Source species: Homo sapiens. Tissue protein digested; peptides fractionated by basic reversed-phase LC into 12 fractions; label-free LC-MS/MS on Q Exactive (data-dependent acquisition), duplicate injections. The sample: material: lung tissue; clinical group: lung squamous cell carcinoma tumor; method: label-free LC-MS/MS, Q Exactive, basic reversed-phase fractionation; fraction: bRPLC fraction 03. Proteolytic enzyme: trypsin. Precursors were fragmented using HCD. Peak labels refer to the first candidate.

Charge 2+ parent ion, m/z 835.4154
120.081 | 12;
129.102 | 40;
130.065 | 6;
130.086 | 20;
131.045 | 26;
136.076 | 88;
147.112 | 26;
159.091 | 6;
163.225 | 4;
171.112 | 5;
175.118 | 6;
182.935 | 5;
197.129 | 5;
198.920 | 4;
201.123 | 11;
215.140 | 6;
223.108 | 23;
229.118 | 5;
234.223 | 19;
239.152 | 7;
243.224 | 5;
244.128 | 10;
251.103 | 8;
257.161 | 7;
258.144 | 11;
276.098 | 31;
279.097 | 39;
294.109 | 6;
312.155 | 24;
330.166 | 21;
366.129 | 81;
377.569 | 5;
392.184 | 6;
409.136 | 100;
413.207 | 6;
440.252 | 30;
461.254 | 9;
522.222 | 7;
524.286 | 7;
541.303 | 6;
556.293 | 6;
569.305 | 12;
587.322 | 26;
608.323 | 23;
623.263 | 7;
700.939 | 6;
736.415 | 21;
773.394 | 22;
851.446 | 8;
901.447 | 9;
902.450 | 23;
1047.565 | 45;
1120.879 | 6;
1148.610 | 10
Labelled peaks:
immonium F	120.081
y1-18	129.102
y1-17	130.086
b1	131.045
immonium Y	136.076
y1	147.112
immonium W	159.091
int PV	197.129
int DL-28	201.123
int LT	215.140
int DL	229.118
int DK	244.128
int YD-28	251.103
y2-18	257.161
y2-17	258.144
b2-18	276.098
int YD	279.097
b2	294.109
int PVD	312.155
int DLT	330.166
int YDL	392.184
b3	409.136
int TPVD	413.207
int PVDK	440.252
y3	461.254
b4	522.222
y8^2	524.286
int PVDKF	587.322
y4	608.323
b5	623.263
y5	736.415
int PVDKFW	773.394
y6	851.446
y8	1047.565
y9	1148.610
Top hit: (+43.01)-SYDLTPVDKFWQK 0.99
Mods: carbamylation on the N-terminus
Bonds covered: 10 of 12
Species: Homo sapiens
Precursor neutral mass: 1668.816 Da
Order not fixed by the main ion series: P6-V7, W11-Q12